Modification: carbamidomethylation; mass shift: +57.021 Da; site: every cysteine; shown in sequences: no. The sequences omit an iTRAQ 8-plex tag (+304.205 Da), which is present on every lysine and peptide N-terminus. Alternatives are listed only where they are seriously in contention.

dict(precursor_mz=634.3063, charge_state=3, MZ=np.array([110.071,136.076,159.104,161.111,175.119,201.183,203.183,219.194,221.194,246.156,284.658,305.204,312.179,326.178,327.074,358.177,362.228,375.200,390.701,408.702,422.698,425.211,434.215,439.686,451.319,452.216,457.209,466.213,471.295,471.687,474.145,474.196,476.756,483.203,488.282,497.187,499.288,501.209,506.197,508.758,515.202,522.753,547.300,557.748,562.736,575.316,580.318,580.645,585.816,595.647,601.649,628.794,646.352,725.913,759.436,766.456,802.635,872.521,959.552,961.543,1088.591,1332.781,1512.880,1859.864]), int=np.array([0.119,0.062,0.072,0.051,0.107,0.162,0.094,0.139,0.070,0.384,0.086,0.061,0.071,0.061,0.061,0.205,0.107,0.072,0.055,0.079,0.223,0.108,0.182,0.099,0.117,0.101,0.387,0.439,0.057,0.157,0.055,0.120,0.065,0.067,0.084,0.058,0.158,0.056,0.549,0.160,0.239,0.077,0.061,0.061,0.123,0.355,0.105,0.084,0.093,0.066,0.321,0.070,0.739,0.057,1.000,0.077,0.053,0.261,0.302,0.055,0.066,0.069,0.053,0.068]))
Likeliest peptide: GHS(ph)M(ox)ESILASIEAR [99%]
Formula: C69[13C]7H130N22[15N]O29PS
Mass error: -5.1 ppm
Stretches of unproven order: G1-H2, S3-M4
Marked peaks: 110.071: immonium H; 175.119: y1; 246.156: y2; 284.658: b3-H3PO4++; 358.177: y3-NH3; 375.200: y3; 422.698: b5-H3PO4++; 466.213: b6-H3PO4++; 471.295: a2; 471.687: b5++; 488.282: y4; 499.288: b2; 506.197: b6-H2O++; 515.202: b6++; 522.753: b7-H3PO4++; 562.736: b7-H2O++; 575.316: y5; 601.649: precursor-H3PO4+++; 646.352: y6; 759.436: y7; 872.521: y8; 959.552: y9; 1088.591: y10

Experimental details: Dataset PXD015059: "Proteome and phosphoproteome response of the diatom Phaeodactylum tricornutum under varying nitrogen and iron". The sample under study is from Phaeodactylum tricornutum. Sample conditions: material: cells; fraction: fraction 2. The instrument in this experiment was LTQ Orbitrap Velos.